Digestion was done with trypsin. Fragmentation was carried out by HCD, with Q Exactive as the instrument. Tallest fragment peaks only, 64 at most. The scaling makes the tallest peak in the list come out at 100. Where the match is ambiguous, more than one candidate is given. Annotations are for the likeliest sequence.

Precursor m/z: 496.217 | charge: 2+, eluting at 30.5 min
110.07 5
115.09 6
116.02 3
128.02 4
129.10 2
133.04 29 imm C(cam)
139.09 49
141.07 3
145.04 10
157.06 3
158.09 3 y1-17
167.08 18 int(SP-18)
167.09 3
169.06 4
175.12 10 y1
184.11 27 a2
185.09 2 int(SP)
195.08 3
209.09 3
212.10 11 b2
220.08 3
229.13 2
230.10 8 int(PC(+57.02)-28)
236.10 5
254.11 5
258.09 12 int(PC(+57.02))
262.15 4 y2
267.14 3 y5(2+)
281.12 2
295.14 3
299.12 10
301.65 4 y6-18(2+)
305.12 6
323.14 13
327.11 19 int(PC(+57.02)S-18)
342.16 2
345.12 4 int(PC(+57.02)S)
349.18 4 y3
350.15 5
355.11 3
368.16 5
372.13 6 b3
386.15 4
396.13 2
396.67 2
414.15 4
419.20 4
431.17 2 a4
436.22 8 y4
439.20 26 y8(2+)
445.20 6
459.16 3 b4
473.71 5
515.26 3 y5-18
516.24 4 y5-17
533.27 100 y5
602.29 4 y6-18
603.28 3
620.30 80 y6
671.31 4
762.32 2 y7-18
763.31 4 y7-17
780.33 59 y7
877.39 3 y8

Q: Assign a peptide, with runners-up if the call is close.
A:
- (+57.02)-GPC(+57.02)SPSSSR (prob. 0.85)
- something else (prob. 0.15)

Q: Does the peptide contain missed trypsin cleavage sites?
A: It has none.

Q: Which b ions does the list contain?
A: b2, b3 and b4.

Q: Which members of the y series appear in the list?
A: y1, y2, y3, y4, y5, y6, y7 and y8.

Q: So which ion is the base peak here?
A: You are looking at y5 at m/z 533.27, which corresponds to the last 5 residues (PSSSR), charge 1+.